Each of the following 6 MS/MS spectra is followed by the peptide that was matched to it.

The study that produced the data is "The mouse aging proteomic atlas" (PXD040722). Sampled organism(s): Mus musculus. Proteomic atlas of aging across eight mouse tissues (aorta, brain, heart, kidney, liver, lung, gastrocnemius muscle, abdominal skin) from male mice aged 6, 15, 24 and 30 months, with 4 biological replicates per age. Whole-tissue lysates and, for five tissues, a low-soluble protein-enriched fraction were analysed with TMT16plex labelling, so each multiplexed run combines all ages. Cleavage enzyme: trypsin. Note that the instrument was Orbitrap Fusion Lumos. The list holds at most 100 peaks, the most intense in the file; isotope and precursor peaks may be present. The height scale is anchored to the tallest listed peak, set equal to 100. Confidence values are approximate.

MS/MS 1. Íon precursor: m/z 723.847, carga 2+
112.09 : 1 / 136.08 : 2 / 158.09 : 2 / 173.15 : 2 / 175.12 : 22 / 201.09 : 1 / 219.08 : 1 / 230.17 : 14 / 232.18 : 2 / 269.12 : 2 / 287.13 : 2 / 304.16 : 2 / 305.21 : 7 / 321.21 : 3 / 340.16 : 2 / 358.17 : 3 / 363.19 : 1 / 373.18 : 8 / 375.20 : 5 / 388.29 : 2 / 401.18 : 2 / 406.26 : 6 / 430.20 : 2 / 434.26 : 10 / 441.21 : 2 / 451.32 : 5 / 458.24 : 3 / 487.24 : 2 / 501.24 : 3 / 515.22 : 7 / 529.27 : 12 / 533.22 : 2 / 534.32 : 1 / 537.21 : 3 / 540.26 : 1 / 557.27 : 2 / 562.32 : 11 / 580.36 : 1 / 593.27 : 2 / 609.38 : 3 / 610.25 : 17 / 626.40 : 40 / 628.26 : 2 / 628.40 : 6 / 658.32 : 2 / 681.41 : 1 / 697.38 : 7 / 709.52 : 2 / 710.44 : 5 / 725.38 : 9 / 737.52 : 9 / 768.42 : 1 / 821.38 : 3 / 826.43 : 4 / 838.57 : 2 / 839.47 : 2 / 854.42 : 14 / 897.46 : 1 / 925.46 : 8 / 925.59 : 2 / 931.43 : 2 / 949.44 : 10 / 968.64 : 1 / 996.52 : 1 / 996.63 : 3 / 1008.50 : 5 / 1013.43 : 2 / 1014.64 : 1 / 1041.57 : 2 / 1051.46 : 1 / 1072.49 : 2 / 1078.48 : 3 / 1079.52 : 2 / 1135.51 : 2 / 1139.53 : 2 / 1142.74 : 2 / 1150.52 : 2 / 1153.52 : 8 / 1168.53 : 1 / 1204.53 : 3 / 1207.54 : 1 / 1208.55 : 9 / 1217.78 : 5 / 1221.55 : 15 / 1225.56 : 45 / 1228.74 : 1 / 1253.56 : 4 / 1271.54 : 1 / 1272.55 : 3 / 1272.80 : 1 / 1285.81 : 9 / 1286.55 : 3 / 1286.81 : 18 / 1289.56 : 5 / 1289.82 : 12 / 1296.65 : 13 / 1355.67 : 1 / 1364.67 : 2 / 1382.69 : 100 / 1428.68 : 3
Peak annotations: {"175.12": "y(1)", "304.16": "y(2)", "375.20": "y(3)", "593.27": "y(5)", "1013.43": "y(8)", "434.26": "b(1)", "562.32": "b(2)", "854.42": "b(4)", "925.46": "b(5)", "1072.49": "b(6)", "158.09": "y(1)-NH3", "287.13": "y(2)-NH3", "358.17": "y(3)-NH3", "458.24": "y(4)-CH4SO", "529.27": "y(5)-CH4SO", "658.32": "y(6)-CH4SO", "821.38": "y(7)-CH4SO", "949.44": "y(8)-CH4SO", "1008.50": "b(6)-CH4SO", "406.26": "a(1)", "534.32": "a(2)", "697.38": "a(3)", "826.43": "a(4)", "897.46": "a(5)", "112.09": "Imm-R-NH3", "136.08": "Imm-Y", "305.21": "cleaved tag"}
Best candidate: (tmtpro)-EQYEAM(ox)AER
How sure: 0.99

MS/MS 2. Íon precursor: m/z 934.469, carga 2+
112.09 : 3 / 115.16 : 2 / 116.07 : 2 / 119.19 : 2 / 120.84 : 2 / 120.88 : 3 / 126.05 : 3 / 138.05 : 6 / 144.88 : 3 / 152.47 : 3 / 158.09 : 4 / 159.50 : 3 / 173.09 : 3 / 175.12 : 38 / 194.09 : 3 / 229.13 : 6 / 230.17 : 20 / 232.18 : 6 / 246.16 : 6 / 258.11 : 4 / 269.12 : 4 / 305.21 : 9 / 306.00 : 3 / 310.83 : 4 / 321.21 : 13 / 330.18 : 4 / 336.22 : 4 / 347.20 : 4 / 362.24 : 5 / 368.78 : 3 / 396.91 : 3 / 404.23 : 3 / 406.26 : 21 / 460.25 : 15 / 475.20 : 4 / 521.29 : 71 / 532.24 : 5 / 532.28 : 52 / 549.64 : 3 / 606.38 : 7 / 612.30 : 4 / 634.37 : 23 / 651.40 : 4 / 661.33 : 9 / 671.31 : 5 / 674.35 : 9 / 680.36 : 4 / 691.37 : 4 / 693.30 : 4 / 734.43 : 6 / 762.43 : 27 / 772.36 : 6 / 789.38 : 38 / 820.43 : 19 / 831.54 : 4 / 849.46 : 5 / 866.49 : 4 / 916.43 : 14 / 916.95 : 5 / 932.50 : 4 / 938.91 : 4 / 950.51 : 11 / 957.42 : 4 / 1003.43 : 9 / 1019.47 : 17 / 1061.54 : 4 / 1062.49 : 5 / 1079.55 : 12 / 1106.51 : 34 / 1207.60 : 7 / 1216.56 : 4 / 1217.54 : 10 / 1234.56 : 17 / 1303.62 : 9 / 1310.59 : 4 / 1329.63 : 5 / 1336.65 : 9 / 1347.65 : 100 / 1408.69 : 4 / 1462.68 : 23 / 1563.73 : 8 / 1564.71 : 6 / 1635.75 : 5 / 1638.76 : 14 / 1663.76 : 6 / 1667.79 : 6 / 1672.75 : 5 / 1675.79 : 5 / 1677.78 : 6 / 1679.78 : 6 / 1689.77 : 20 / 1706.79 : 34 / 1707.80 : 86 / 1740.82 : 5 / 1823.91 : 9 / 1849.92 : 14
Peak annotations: {"175.12": "y(1)", "246.16": "y(2)", "347.20": "y(3)", "404.23": "y(4)", "532.28": "y(6)", "661.33": "y(7)", "789.38": "y(8)", "1019.47": "y(10)", "1106.51": "y(11)", "1234.56": "y(12)", "1347.65": "y(13)", "1462.68": "y(14)", "406.26": "b(1)", "521.29": "b(2)", "634.37": "b(3)", "762.43": "b(4)", "849.46": "b(5)", "950.51": "b(6)", "1079.55": "b(7)", "1207.60": "b(8)", "1336.65": "b(9)", "158.09": "y(1)-NH3", "229.13": "y(2)-NH3", "330.18": "y(3)-NH3", "772.36": "y(8)-NH3", "1216.56": "y(12)-H2O", "1217.54": "y(12)-NH3", "1329.63": "y(13)-H2O", "932.50": "b(6)-H2O", "1061.54": "b(7)-H2O", "606.38": "a(3)", "173.09": "internal TA", "258.11": "internal EQ", "112.09": "Imm-R-NH3", "305.21": "cleaved tag"}
Best candidate: (tmtpro)-TDLQSTEQEAGGTAR
How sure: 0.99

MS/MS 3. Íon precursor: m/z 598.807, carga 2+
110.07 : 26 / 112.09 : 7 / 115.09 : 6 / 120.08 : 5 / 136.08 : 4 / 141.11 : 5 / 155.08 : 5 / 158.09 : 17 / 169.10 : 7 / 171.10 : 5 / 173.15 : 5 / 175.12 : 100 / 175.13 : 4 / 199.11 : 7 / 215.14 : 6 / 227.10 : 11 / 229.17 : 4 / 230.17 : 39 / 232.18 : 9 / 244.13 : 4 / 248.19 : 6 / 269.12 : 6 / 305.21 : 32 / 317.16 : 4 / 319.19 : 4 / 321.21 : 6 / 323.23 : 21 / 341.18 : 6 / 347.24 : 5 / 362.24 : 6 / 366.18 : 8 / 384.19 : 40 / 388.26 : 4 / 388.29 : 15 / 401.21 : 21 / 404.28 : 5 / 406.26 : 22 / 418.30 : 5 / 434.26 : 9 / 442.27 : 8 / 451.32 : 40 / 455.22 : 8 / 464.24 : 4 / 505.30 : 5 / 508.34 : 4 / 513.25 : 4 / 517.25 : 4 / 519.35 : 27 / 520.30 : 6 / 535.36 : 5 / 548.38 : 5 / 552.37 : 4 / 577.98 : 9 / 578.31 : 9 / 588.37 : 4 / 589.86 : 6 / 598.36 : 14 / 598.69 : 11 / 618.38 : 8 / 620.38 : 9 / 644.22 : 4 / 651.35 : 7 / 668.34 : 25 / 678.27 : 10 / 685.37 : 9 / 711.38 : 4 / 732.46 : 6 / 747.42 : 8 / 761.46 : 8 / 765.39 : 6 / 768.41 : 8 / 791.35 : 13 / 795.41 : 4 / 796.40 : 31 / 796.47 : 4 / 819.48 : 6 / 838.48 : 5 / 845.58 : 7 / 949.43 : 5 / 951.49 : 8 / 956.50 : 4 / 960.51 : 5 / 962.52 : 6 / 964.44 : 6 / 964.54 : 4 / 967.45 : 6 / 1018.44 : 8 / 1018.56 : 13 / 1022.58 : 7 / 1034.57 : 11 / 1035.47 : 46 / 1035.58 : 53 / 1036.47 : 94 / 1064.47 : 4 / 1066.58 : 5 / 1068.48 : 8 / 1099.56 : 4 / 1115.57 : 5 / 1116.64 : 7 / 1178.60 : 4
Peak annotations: {"175.12": "y(1)", "401.21": "y(3)", "678.27": "y(5)", "791.35": "y(6)", "406.26": "b(1)", "519.35": "b(2)", "668.34": "b(3)", "796.40": "b(4)", "158.09": "y(1)-NH3", "384.19": "y(3)-NH3", "768.41": "a(4)", "112.09": "Imm-R-NH3", "305.21": "cleaved tag"}
Best candidate: [+304.2071]-TIC[+45.9877]QPER
How sure: 0.90

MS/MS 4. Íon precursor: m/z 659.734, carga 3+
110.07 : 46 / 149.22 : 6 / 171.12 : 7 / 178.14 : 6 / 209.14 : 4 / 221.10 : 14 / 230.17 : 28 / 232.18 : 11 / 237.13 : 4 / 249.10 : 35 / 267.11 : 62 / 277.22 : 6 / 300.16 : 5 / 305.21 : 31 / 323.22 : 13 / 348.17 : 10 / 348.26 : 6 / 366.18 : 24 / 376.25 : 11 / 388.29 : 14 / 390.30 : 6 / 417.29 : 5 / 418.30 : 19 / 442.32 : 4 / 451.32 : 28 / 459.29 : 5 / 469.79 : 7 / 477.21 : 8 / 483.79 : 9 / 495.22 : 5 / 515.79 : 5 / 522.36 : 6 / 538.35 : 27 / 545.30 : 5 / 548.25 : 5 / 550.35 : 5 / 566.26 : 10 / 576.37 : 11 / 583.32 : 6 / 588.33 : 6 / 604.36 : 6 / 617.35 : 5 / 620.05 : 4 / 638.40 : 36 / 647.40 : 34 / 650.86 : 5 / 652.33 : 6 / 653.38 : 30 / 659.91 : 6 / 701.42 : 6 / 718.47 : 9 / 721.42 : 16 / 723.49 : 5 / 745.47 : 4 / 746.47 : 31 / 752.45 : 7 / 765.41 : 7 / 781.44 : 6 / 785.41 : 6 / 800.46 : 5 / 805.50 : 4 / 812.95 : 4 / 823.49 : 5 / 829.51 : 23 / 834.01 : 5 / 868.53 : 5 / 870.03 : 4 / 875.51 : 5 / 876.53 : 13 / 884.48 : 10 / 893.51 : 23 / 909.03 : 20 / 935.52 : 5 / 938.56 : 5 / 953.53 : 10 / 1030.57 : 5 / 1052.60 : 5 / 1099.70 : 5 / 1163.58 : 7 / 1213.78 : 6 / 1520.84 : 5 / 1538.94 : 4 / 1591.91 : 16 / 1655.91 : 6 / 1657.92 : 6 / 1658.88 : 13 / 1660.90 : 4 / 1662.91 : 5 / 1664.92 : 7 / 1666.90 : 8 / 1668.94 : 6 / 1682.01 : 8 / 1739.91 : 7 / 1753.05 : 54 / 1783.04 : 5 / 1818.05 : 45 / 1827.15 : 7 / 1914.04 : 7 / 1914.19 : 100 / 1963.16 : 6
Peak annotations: {"451.32": "y(1)", "442.32": "y(2)^2", "1099.70": "y(4)", "550.35": "y(4)^2", "376.25": "b(1)", "652.33": "b(3)", "765.41": "b(4)", "459.29": "b(2)-CH4SO", "588.33": "b(3)-CH4SO", "701.42": "b(4)-CH4SO", "1030.57": "b(7)-CH4SO", "348.26": "a(1)", "638.40": "precursor-CH4SO^3", "305.21": "cleaved tag"}
Best candidate: (tmtpro)-AM(ox)EIISEK(tmtpro)K(tmtpro)
How sure: 0.90

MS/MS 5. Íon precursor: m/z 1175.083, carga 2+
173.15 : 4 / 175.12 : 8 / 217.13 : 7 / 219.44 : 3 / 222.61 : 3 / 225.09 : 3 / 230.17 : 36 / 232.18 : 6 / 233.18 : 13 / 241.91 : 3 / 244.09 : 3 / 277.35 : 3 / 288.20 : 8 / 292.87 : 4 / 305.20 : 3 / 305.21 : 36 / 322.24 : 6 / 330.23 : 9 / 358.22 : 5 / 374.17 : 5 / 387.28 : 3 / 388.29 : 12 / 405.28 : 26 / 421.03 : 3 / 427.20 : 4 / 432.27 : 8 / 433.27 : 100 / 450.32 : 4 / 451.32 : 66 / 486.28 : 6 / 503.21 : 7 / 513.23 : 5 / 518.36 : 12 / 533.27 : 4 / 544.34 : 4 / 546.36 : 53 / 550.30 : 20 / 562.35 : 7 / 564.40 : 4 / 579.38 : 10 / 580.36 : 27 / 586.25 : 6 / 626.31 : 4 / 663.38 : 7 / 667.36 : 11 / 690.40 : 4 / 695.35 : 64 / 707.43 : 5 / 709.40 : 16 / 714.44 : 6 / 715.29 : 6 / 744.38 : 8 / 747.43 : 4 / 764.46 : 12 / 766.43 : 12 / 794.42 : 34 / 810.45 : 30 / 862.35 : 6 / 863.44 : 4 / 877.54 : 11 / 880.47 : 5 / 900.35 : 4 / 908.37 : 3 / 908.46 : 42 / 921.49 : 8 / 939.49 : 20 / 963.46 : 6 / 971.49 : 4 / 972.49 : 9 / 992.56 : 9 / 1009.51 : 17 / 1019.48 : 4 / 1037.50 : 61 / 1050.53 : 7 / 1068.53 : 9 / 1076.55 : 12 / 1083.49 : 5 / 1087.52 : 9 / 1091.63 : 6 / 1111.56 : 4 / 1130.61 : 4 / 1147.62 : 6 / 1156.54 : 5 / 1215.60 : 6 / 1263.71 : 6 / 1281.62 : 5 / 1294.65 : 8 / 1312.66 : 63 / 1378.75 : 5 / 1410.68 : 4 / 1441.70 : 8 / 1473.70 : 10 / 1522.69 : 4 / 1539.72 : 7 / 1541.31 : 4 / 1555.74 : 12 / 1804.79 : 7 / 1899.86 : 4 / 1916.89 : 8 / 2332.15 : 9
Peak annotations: {"451.32": "y(1)", "580.36": "y(2)", "709.40": "y(3)", "810.45": "y(4)", "939.49": "y(5)", "1068.53": "y(6)", "1215.60": "y(7)", "1312.66": "y(8)", "1441.70": "y(9)", "1555.74": "y(10)", "1916.89": "y(13)", "433.27": "b(1)", "546.36": "b(2)", "695.35": "b(3)", "794.42": "b(4)", "908.46": "b(5)", "1037.50": "b(6)", "1281.62": "b(8)", "1410.68": "b(9)", "1539.72": "b(10)", "562.35": "y(2)-H2O", "921.49": "y(5)-H2O", "1050.53": "y(6)-H2O", "1294.65": "y(8)-H2O", "1899.86": "y(13)-NH3", "1522.69": "b(10)-NH3", "405.28": "a(1)", "518.36": "a(2)", "667.36": "a(3)", "766.43": "a(4)", "880.47": "a(5)", "1009.51": "a(6)", "244.09": "internal NE", "374.17": "internal EPF", "503.21": "internal EPFE", "305.21": "cleaved tag"}
Best candidate: [+304.2071]-QLC[+45.9877]VNEPFEETEEK[+304.2071]
How sure: 0.90

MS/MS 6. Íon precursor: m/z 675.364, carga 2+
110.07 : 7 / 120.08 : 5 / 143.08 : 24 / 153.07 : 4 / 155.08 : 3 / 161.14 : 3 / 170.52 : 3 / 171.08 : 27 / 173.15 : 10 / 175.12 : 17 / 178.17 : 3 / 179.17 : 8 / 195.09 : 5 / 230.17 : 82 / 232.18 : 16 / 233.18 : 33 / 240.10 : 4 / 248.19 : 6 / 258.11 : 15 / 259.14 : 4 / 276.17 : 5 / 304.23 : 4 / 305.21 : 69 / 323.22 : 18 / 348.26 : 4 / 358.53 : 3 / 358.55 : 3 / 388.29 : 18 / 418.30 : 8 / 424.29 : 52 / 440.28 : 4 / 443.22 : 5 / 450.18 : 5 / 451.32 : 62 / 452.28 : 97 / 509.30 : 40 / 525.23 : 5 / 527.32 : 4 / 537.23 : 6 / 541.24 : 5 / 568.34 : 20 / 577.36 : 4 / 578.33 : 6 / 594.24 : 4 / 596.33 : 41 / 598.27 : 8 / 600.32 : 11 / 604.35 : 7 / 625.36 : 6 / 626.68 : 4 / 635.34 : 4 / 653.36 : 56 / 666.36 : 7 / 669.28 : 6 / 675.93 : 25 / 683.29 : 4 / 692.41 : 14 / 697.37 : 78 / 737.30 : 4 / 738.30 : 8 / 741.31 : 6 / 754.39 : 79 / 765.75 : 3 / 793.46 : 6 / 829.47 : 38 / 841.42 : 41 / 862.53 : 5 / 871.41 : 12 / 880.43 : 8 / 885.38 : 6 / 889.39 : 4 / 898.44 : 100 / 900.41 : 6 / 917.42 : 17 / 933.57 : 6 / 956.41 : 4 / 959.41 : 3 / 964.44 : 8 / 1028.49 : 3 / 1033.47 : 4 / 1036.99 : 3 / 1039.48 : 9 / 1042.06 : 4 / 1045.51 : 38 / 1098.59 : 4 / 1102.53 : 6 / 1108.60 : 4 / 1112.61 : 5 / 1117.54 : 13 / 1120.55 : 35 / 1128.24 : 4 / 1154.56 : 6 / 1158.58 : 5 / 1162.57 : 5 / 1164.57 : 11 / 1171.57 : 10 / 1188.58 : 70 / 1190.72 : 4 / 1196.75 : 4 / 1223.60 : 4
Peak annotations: {"451.32": "y(1)", "600.32": "y(2)", "697.37": "y(3)", "754.39": "y(4)", "841.42": "y(5)", "898.44": "y(6)", "452.28": "b(1)", "509.30": "b(2)", "596.33": "b(3)", "653.36": "b(4)", "880.43": "y(6)-H2O", "578.33": "b(3)-H2O", "635.34": "b(4)-H2O", "424.29": "a(1)", "568.34": "a(3)", "625.36": "a(4)", "666.36": "precursor-H2O^2", "155.08": "internal GP", "120.08": "Imm-F", "305.21": "cleaved tag"}
Best candidate: [+304.2071]-FGSGPC[+45.9877]K[+304.2071]
How sure: 0.90